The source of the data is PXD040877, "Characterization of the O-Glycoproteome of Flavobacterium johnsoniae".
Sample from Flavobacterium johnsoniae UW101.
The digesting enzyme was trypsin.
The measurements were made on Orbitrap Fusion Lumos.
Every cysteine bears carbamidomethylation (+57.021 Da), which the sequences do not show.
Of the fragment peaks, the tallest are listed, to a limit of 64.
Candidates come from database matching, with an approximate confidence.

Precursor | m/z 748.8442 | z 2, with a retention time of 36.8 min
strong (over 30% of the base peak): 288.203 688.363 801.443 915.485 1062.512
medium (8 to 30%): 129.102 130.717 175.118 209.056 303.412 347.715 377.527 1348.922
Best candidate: WTM[Oxidation]M[Oxidation]NLGEVDIR (confident)
Modifications: oxidation on M3 and oxidation on M4 | Formula: C63H101N17O21S2 | Theoretical neutral mass: 1495.6799 Da | Error: -4.1 ppm | Explained intensity: 65% | Cleavages seen: 6 of 11 | From protein: TonB-dependent receptor (Fjoh_1875, A5FIR8) | Protein positions: 528-539 | Measured neutral mass: 1495.674 Da | Order not shown by the fragments: W1-M3, G7-D10
Assigned peaks: 175.118 = y1+; 288.203 = y2+; 688.363 = y6+; 801.443 = y7+; 915.485 = y8+; 1062.512 = y9+